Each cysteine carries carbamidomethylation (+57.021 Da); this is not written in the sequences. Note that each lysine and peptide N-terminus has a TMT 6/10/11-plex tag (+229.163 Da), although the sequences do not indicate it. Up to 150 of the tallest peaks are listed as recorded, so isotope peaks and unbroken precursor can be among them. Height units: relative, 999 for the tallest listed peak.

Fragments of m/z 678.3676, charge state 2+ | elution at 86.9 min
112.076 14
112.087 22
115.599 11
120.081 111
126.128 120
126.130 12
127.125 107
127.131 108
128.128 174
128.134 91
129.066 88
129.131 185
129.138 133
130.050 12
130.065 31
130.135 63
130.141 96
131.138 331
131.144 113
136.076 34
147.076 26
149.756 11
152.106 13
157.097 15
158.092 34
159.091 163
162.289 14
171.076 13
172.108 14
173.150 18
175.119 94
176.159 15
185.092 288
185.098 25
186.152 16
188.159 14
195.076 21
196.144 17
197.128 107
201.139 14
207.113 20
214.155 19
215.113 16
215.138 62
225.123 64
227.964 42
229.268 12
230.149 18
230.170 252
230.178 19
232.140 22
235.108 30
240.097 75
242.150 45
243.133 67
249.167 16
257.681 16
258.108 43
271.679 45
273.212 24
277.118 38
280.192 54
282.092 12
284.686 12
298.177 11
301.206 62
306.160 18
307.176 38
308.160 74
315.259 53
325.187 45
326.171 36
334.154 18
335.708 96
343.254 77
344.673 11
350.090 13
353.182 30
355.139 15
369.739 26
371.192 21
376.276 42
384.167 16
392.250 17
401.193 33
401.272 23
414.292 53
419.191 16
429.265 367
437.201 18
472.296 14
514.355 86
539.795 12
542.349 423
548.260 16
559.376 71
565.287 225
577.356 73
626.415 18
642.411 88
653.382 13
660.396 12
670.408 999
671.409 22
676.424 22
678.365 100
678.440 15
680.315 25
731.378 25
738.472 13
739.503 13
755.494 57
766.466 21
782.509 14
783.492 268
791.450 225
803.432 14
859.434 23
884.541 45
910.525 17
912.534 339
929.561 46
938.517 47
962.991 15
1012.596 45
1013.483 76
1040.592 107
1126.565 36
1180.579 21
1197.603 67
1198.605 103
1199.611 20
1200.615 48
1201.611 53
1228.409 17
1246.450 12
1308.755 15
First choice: LAYVDFWGR
How sure: secure, 99%
Alternative assignments: none close
Formula: C63[13C]4H95N14[15N]O15
Calculated monoisotopic mass: 1354.7237 Da
Share of listed intensity explained: 37%
From protein: Transmembrane protein 186 (Tmem186, Q059A4)
Residues: 136-144
Stretches of unproven order: none
Ion assignments: 112.087: imm R-NH3, 120.081: imm F, 126.128: reporter, 126.130: reporter, 127.125: reporter, 127.131: reporter, 128.128: reporter, 128.134: reporter, 129.131: reporter, 129.138: reporter, 130.135: reporter, 130.141: reporter, 131.138: reporter, 131.144: reporter, 136.076: imm Y, 158.092: y1-NH3, 159.091: imm W, 175.119: y1, 215.113: y2-NH3, 230.170: intact tag, 232.140: y2, 315.259: a1, 343.254: b1, 401.193: y3-NH3, 414.292: b2, 548.260: y4-NH3, 565.287: y4, 577.356: b3, 676.424: b4, 678.365: precursor^2, 680.315: y5, 791.450: b5, 910.525: a6, 938.517: b6, 1013.483: y8

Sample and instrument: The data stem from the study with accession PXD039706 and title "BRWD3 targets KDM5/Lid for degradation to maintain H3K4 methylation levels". The specimen is from Drosophila melanogaster. Conditions of this sample: material: embryos; time: 18-24 h after egg laying; extract: anti-HA immunoprecipitation; mixed conditions: BRWD3-HA IP and Oregon-R control IP, 3 replicates each. enzyme=trypsin. The peptide ions were fragmented by HCD; the mass spectrometer was Orbitrap Fusion.